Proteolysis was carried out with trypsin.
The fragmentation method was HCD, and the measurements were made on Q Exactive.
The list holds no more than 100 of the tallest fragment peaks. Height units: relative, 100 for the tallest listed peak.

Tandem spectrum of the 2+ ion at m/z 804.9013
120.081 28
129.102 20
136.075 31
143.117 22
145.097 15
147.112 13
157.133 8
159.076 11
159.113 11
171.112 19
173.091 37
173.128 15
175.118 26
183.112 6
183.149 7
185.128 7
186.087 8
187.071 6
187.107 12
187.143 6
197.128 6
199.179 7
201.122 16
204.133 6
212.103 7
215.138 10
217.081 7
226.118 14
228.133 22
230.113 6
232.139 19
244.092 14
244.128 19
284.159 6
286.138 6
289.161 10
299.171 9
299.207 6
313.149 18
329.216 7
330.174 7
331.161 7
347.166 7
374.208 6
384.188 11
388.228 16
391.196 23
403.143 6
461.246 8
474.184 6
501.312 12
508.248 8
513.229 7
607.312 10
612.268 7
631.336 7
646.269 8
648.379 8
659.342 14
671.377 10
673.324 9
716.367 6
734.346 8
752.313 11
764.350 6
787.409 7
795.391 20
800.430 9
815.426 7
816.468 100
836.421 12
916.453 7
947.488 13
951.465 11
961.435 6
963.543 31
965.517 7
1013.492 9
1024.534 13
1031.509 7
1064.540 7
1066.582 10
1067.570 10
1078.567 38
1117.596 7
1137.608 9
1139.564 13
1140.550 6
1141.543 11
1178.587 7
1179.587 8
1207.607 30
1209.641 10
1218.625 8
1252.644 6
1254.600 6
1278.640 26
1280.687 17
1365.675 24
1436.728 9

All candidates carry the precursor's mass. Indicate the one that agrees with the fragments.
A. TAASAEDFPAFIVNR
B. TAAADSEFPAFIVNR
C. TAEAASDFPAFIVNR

A

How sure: confident, 99%
Fragment matches: 175.12 y1+; 289.16 y2+; 388.23 y3+; 501.31 y4+; 648.38 y5+; 816.47 y7+; 963.54 y8+; 1078.57 y9+; 1207.61 y10+; 1278.64 y11+; 1365.68 y12+; 1436.73 y13+; 173.09 b2+; 244.13 b3+; 331.16 b4+; 646.27 b7+; 961.44 b10+; 226.12 b3-H2O+; 313.15 b4-H2O+; 384.19 b5-H2O+; 513.23 b6-H2O+; 145.10 a2+; 212.10 int AAS-H2O; 230.11 int AAS; 403.14 int SAED; 120.08 Imm-F